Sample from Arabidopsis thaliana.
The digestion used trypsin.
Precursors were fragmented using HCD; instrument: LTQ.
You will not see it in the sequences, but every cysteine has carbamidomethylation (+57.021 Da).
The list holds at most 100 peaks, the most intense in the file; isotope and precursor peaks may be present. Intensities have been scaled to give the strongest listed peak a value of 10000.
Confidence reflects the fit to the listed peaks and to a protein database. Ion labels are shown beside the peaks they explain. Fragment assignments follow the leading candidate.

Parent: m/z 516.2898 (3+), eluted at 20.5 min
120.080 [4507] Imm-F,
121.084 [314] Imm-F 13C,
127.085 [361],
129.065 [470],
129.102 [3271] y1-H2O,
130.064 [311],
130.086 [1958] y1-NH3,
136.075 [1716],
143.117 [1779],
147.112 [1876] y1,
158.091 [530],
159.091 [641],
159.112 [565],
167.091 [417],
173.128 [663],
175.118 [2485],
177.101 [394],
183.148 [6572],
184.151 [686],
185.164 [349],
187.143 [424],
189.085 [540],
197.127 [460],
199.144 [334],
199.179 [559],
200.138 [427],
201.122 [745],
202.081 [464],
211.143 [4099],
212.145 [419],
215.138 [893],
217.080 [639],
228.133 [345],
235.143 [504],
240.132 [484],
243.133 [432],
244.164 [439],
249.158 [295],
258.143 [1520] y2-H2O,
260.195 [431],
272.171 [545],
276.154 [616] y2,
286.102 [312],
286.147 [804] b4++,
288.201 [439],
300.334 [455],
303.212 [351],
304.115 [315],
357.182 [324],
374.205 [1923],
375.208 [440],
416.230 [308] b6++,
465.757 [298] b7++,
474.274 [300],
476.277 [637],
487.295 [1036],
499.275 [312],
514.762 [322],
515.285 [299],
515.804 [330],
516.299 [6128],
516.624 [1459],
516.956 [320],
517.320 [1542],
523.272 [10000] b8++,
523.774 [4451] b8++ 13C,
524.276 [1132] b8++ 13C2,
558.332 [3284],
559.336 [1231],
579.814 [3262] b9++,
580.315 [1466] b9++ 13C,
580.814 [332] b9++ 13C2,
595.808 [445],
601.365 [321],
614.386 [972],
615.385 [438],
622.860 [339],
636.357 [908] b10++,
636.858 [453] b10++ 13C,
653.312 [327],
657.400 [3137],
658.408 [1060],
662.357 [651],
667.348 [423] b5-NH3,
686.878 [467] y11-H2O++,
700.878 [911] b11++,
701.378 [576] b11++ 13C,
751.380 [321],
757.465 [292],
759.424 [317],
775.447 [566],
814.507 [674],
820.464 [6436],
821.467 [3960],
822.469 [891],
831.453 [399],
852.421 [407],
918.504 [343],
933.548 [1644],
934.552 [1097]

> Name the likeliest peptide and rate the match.
1. RREEIFVDIIEK - high, 99%

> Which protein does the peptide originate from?
AP-4 complex subunit mu (AP4M, Q9SB50), residues 183 to 194.

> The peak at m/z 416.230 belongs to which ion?
Identity of m/z 416.230: b6++ - the first 6 residues (RREEIF), charge 2+.

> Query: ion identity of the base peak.
m/z: 523.272 | Ion: b8++ | Description: the first 8 residues (RREEIFVD), charge 2+